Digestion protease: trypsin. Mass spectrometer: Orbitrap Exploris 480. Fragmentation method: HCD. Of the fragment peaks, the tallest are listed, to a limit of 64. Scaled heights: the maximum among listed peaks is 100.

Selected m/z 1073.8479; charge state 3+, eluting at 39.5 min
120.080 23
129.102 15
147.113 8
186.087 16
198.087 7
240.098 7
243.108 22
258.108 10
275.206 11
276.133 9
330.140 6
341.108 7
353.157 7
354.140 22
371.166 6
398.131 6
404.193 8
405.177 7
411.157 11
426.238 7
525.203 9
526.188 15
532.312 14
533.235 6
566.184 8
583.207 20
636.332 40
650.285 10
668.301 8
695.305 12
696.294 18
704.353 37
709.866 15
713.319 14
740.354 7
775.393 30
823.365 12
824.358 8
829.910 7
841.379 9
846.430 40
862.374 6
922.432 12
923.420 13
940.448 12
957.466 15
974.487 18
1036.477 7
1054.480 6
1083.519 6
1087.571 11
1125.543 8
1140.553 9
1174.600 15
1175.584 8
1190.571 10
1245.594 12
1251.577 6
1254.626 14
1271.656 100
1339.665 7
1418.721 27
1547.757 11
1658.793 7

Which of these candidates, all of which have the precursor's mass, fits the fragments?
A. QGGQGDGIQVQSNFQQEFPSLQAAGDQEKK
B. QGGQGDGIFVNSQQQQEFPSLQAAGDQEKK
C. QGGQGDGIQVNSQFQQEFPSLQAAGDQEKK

C, peptide QGGQGDGIQVNSQFQQEFPSLQAAGDQEKK. b and y ion matches: 21 for A, 18 for B and 23 for C.

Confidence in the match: 0.99
Identified fragments: F immonium (120.08), y1-H2O (129.10), y1 (147.11), b2 (186.09), internal-QE-H2O (240.10), b3 (243.11), internal-QE (258.11), y2 (275.21), internal-QF (276.13), internal-NSQ (330.14), b4-H2O (353.16), b4-NH3 (354.14), b4 (371.17), internal-QFQ (404.19), internal-QEF (405.18), b5-NH3 (411.16), b6-H2O (525.20), b6-NH3 (526.19), y4 (532.31), internal-FQQE (533.24), b7-NH3 (583.21), y12²⁺ (636.33), b8-H2O (695.31), b8-NH3 (696.29), y6 (704.35), y13²⁺ (709.87), b8 (713.32), y7 (775.39), b9-H2O (823.37), b9-NH3 (824.36), y15-NH3²⁺ (829.91), b9 (841.38), y8 (846.43), b10-H2O (922.43), b10-NH3 (923.42), b10 (940.45), y9-NH3 (957.47), y9 (974.49), b11-H2O (1036.48), b11 (1054.48), y19²⁺ (1083.52), y10 (1087.57), y20²⁺ (1140.55), y11 (1174.60), y22-NH3²⁺ (1245.59), b13-H2O (1251.58), y12-NH3 (1254.63), y12 (1271.66), y13 (1418.72), y14 (1547.76), y15-NH3 (1658.79)